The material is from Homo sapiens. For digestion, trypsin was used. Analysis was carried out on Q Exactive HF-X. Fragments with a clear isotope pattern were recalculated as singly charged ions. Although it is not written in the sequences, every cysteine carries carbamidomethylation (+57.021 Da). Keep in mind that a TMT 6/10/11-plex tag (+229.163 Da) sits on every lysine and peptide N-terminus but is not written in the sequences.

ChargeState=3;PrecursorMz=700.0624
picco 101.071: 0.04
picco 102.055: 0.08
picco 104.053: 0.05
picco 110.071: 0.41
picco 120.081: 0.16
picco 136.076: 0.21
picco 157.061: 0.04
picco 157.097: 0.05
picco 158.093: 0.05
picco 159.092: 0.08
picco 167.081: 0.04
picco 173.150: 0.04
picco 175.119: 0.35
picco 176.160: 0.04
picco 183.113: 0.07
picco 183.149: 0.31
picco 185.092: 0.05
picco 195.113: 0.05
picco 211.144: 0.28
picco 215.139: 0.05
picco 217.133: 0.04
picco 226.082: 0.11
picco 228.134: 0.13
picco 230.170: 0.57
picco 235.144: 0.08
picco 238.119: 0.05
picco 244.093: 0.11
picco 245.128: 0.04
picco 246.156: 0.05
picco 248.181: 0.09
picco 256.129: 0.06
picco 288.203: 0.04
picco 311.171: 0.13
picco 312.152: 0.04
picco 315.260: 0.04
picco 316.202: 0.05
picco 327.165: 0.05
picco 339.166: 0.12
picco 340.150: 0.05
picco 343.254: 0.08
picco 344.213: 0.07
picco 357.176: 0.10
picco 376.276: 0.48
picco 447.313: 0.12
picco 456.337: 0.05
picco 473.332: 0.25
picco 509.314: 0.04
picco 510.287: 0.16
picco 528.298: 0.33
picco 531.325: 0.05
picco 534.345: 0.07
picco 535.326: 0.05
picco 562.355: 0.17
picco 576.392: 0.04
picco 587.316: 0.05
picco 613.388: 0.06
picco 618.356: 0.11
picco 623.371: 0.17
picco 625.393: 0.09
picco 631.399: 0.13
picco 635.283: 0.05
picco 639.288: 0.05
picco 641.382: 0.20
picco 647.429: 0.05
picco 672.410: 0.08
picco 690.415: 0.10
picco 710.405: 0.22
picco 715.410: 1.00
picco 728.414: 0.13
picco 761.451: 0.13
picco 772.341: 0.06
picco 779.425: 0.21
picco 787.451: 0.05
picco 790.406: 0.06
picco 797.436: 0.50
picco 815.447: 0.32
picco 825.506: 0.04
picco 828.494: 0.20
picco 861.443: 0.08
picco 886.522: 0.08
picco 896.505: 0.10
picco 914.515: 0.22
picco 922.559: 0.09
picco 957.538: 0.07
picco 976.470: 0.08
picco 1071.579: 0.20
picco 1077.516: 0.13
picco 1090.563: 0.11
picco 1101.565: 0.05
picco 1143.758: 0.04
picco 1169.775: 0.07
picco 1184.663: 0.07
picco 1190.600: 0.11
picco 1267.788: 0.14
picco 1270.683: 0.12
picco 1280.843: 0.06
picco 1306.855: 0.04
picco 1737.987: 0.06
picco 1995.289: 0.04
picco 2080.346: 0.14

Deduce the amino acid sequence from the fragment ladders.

The precursor sits at m/z 700.0624 with charge 3+, so the neutral mass is 2097.165 Da.

The y-ion series, read from the C-terminus, with a start of 19.018 (water plus a proton):
y1 175.119: +156.101 = R
y2 288.203: +113.084 = L/I
y 531.325: +243.122 = perhaps R + S (order unknown)
y 618.356: +87.031 = S
y 715.410: +97.054 = P
y 828.494: +113.084 = L/I
y 957.538: +129.044 = E
y 1071.579: +114.041 = N
y 1184.663: +113.084 = L/I
From the last y ion to the intact peptide (MH+): 913.51 = a stretch that the mass alone does not identify

b ladder from the N-terminus, baseline proton = 1.007:
b 344.213: +343.206 = maybe N, or G + G, after taking off the terminal +229.16
b 528.298: +184.085 = perhaps P + S (order unknown)
b 641.382: +113.084 = L/I
b 728.414: +87.032 = S
b 815.447: +87.033 = S
b 914.515: +99.068 = V
b 1270.683: +356.168 = a stretch that the mass alone does not identify

The steps fix [gap 343.206][gap 184.085]LSSVLNELPS[gap 243.122]LR, where a mass stands for residues that they leave open. I and L are not distinguished.

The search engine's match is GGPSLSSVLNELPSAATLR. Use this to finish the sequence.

[TMT6plex]-GG accounts for the 343.206 gap (calc. 343.206).
PS accounts for the 184.085 gap (calc. 184.085).
AAT accounts for the 243.122 gap (calc. 243.122).
Peptide mass: 2097.163 Da (calculated).

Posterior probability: 99%
Assigned peaks: 102.055 -> Imm-E, 158.093 -> y1-NH3, 175.119 -> y1, 230.170 -> intact tag, 238.119 -> PSA-H2O internal, 256.129 -> PSA internal, 288.203 -> y2, 327.165 -> PSAA internal, 339.166 -> LNE-H2O internal, 344.213 -> b2, 357.176 -> LNE internal, 510.287 -> b4-H2O, 528.298 -> b4, 531.325 -> y5, 613.388 -> a5, 618.356 -> y6, 623.371 -> b5-H2O, 641.382 -> b5, 710.405 -> b6-H2O, 715.410 -> y7, 728.414 -> b6, 787.451 -> a7, 797.436 -> b7-H2O, 815.447 -> b7, 828.494 -> y8, 886.522 -> a8, 896.505 -> b8-H2O, 914.515 -> b8, 957.538 -> y9, 1071.579 -> y10, 1184.663 -> y11, 1270.683 -> b11